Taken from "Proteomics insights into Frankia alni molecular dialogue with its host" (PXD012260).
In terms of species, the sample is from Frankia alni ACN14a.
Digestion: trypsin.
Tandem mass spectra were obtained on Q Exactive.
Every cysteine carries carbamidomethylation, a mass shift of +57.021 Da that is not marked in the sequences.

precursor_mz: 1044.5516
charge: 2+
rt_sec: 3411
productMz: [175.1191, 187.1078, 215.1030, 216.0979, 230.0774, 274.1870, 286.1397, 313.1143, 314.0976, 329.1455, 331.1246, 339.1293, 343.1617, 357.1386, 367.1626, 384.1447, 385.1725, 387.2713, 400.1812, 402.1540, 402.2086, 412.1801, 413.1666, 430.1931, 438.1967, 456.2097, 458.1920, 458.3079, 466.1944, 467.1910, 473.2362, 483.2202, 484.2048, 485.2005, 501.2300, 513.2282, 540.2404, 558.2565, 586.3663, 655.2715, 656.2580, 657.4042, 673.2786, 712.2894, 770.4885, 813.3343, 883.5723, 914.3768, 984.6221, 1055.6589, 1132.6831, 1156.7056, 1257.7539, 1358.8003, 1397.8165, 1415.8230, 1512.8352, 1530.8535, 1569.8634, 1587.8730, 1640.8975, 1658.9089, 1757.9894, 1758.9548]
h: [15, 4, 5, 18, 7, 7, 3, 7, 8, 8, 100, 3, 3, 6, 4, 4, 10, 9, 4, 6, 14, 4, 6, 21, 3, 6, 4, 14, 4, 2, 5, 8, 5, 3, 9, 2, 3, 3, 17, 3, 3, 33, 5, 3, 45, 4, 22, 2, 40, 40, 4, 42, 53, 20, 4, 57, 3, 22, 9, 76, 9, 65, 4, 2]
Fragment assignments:
- 175.1191: y1
- 274.1870: y2
- 387.2713: y3
- 458.3079: y4
- 586.3663: y5
- 657.4042: y6
- 770.4885: y7
- 883.5723: y8
- 984.6221: y9
- 1055.6589: y10
- 1156.7056: y11
- 1257.7539: y12
- 1358.8003: y13
- 1415.8230: y14
- 1530.8535: y15
- 1587.8730: y16
- 1658.9089: y17
- 1757.9894: y18
- 216.0979: b2
- 331.1246: b3
- 430.1931: b4
- 501.2300: b5
- 558.2565: b6
- 673.2786: b7
- 1397.8165: y14-H2O
- 1512.8352: y15-H2O
- 1569.8634: y16-H2O
- 1640.8975: y17-H2O
- 313.1143: b3-H2O
- 314.0976: b3-NH3
- 412.1801: b4-H2O
- 413.1666: b4-NH3
- 483.2202: b5-H2O
- 484.2048: b5-NH3
- 540.2404: b6-H2O
- 655.2715: b7-H2O
- 656.2580: b7-NH3
- 712.2894: b8-H2O
- 813.3343: b9-H2O
- 914.3768: b10-H2O
- 473.2362: a5
- 187.1078: internal DV-CO
- 215.1030: internal DV
- 230.0774: internal ND
- 286.1397: internal DVA
- 329.1455: internal NDV
- 343.1617: internal DVAG
- 400.1812: internal NDVA
Putative peptide: TNDVAGDGTTTATILAQALVR
ID confidence: 0.99
Also possible: none found
PTMs: none
Theoretical neutral mass: 2087.0859 Da
Share of listed intensity explained: 92%
Cleavages seen: 19 of 20